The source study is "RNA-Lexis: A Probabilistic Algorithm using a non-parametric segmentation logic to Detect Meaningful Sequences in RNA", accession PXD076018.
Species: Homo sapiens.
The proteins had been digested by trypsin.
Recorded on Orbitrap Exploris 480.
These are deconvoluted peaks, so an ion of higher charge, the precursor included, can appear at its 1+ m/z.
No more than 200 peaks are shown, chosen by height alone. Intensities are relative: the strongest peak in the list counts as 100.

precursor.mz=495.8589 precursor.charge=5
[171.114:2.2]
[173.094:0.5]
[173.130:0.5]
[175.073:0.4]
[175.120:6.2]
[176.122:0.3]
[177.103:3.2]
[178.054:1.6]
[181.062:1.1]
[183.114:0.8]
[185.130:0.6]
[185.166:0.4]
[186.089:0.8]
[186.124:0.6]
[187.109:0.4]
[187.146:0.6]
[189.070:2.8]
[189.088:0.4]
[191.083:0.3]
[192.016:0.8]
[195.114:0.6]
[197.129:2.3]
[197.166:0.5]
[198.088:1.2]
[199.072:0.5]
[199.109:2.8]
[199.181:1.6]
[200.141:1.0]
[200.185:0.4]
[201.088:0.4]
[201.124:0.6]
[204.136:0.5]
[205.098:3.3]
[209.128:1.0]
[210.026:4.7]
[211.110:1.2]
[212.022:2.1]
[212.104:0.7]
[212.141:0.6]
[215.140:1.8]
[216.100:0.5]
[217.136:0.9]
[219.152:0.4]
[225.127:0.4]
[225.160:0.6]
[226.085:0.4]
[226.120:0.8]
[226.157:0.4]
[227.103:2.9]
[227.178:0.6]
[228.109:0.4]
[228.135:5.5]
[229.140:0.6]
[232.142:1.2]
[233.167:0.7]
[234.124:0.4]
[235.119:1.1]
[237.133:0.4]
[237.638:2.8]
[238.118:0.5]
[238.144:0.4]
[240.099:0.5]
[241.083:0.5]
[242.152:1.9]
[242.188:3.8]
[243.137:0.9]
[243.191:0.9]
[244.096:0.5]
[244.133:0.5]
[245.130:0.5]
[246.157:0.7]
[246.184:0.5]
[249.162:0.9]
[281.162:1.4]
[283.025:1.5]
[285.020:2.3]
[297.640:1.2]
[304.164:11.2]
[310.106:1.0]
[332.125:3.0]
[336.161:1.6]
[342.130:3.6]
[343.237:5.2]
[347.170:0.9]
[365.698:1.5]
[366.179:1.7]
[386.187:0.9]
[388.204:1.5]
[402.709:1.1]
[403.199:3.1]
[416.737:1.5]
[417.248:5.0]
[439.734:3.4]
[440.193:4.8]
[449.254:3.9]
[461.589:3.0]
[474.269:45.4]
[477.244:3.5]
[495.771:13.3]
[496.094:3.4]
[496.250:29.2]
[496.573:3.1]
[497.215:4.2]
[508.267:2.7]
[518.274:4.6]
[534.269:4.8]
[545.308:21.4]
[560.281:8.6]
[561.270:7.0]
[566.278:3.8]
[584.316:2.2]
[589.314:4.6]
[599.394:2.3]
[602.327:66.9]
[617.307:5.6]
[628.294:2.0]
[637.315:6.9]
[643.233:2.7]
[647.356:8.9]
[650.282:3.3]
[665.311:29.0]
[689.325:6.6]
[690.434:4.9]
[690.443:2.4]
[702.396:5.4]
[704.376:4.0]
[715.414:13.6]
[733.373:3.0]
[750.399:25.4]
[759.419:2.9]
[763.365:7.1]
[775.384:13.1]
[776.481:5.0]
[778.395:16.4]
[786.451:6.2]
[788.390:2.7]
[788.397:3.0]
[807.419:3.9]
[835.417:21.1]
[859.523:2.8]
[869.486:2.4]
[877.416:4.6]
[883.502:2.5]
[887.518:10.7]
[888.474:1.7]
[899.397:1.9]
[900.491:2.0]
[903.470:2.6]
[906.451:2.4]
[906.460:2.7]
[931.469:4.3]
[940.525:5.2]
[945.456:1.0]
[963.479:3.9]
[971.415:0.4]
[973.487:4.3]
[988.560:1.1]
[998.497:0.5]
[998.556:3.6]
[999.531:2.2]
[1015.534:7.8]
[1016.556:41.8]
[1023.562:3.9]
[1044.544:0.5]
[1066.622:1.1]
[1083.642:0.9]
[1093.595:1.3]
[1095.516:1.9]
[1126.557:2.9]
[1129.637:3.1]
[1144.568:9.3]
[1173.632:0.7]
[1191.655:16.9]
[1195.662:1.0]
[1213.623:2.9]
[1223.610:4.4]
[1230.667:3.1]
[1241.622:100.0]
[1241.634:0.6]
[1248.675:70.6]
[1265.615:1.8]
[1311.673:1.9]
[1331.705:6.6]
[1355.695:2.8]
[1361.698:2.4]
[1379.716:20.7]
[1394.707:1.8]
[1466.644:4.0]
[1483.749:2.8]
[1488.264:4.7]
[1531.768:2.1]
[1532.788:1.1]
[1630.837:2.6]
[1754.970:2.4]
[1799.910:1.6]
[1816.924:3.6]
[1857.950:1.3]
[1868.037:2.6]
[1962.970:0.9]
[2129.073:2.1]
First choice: IKPHLM(cam)SQELPEDWDKQPVK
How sure: less likely
Alternative assignments: IKPH(cam)LMSQELPEDWDKQPVK (less likely)
Positional isomers that this scan does not fully resolve.
Precursor neutral mass: 2474.258 Da
Identified fragments (top candidate):
- 197.129: b5^3+
- 225.160: b2-NH3
- 242.188: b2
- 243.191: b2 isotope
- 246.184: y2
- 343.237: y3
- 508.267: y8^2+
- 599.394: y5
- 733.373: y12-H2O^2+
- 788.397: b13^2+
- 900.491: y7
- 998.497: y8-NH3
- 1015.534: y8
- 1126.557: y9-H2O
- 1144.568: y9
- 1223.610: y10-H2O
- 1241.622: y10
- 1331.705: b11
- 1483.749: y12